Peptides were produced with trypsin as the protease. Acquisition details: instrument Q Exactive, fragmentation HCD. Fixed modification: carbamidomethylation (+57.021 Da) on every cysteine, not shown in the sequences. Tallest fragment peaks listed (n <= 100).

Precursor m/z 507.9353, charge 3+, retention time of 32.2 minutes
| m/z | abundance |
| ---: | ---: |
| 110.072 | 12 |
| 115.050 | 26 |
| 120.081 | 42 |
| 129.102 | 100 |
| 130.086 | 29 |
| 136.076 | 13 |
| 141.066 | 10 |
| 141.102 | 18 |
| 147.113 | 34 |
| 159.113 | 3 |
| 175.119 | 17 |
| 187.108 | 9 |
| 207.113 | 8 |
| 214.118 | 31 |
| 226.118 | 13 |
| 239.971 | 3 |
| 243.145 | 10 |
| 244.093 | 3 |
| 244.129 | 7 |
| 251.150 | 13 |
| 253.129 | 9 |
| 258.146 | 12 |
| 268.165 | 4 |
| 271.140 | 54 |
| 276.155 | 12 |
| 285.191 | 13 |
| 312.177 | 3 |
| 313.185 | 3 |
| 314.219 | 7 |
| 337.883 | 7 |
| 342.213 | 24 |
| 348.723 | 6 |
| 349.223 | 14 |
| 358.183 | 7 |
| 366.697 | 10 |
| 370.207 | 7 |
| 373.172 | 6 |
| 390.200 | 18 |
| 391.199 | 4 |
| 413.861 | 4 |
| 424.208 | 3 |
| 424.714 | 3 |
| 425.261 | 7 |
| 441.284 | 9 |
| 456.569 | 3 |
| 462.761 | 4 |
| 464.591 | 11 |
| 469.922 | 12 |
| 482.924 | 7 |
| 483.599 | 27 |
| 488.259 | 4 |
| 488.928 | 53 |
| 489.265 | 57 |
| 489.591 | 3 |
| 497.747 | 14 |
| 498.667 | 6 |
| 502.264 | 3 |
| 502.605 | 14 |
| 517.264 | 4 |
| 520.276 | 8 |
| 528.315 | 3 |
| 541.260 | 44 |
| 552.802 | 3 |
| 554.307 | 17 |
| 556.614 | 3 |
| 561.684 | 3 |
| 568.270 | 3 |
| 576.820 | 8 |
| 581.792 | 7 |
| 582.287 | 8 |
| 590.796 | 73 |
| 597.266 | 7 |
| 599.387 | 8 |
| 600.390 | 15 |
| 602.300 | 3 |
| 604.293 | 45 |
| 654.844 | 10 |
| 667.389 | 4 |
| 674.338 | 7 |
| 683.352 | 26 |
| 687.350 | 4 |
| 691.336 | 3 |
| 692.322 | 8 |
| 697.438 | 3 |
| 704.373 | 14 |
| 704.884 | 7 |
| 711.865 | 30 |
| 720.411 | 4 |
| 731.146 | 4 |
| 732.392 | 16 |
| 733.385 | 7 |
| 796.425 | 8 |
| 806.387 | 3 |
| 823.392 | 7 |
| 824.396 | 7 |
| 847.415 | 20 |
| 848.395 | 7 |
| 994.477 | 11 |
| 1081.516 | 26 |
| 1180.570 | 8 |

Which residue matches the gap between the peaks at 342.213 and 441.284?
The gap amounts to 99.071; the matching residue is valine (V) at residue mass 99.068.

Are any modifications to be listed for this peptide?
Yes. To report: a diglycine remnant of ubiquitin on K2.

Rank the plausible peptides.
VK[+114.0429]VSFDKDVNEK (99%)

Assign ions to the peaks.
- y1, 147.113
- y2, 276.155
- y3, 390.200
- y4, 489.265
- y5, 604.293
- y6, 732.392
- y6^2, 366.697
- y7, 847.415
- y7^2, 424.208
- y8, 994.477
- y8^2, 497.747
- y9, 1081.516
- y9^2, 541.260
- y10, 1180.570
- y10^2, 590.796
- y11^2, 711.865
- b2, 342.213
- b3, 441.284
- b4, 528.315
- b8^2, 517.264
- y1-H2O, 129.102
- y1-NH3, 130.086
- y2-H2O, 258.146
- y3-NH3, 373.172
- y6-NH3^2, 358.183
- y10-H2O^2, 581.792
- y10-NH3^2, 582.287
- a2, 314.219
- precursor-NH3^3, 502.264
- int(VS-CO), 159.113
- int(VS), 187.108
- int(VN), 214.118
- int(NE), 244.093
- int(DK), 244.129
- int(FDK), 391.199
- imm(F), 120.081

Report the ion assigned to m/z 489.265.
m/z 489.265 is assigned as y4, that is, the last 4 residues (VNEK), charge 1+.

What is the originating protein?
Signal transducer and activator of transcription (Stat1, A0A087WSP5), residues 360 to 371.

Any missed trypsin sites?
1, after K7.